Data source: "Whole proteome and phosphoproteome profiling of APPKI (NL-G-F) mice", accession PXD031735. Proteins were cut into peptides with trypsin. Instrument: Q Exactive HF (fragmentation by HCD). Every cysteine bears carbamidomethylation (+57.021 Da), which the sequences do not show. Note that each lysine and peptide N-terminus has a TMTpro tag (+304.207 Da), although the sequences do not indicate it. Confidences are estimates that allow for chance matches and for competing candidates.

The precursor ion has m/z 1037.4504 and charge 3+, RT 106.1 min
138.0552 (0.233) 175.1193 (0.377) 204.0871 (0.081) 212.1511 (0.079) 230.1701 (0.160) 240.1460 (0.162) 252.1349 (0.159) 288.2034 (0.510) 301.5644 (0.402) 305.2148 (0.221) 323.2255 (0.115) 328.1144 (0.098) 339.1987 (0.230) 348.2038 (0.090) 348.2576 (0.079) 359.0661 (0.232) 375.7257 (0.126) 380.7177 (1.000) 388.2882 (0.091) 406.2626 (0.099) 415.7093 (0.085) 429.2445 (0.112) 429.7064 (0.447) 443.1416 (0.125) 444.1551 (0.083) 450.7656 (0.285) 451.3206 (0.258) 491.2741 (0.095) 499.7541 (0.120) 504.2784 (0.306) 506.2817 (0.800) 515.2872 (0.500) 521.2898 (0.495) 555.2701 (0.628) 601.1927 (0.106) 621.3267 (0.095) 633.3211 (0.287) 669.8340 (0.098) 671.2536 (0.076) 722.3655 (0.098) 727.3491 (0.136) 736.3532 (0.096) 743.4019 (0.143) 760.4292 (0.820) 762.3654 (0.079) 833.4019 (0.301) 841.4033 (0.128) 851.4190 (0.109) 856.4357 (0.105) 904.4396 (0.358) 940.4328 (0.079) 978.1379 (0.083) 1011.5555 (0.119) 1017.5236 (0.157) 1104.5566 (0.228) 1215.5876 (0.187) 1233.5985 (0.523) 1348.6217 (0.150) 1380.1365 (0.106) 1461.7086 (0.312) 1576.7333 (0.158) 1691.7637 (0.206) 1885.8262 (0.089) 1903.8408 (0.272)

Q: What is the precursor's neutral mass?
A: 3109.329 Da, i.e. (m/z − 1.00728) × 3.

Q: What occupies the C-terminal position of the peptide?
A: Arginine (R)

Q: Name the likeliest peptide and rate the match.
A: TDRT[Phospho]PAT[Phospho]PDDDLDESLAAEESELR
Estimated probability: 99%
Other contenders: nothing close

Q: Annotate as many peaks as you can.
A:
175.1193 y1 +R
288.2034 y2 +L
504.2784 y4 +SE
633.3211 y5 +E
762.3654 y6 +E
833.4019 y7 +A
904.4396 y8 +A
1017.5236 y9 +L
1104.5566 y10 +S
1233.5985 y11 +E
1348.6217 y12 +D
1461.7086 y13 +L
1576.7333 y14 +D
1691.7637 y15 +D
1903.8408 y17 +PD
406.2626 b1 +T
521.2898 b2 +D
339.1987 b3^2+ +R
429.7064 b4^2+ +T[Phospho]
1215.5876 y11-H2O
1885.8262 y17-H2O
760.4292 b4-H3PO4
380.7177 b4-H3PO4^2+
429.2445 b5-H3PO4^2+
555.2701 b7-H3PO4^2+
328.1144 internal PDD
443.1416 internal PDDD
671.2536 internal PDDDLD
305.2148 tag ion

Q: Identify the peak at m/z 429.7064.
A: m/z 429.7064 is b4^2+: the first 4 residues (TDRT), charge 2+.

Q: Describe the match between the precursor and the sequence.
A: The m/z calculates to 1037.4519, so the error is -1.4 ppm.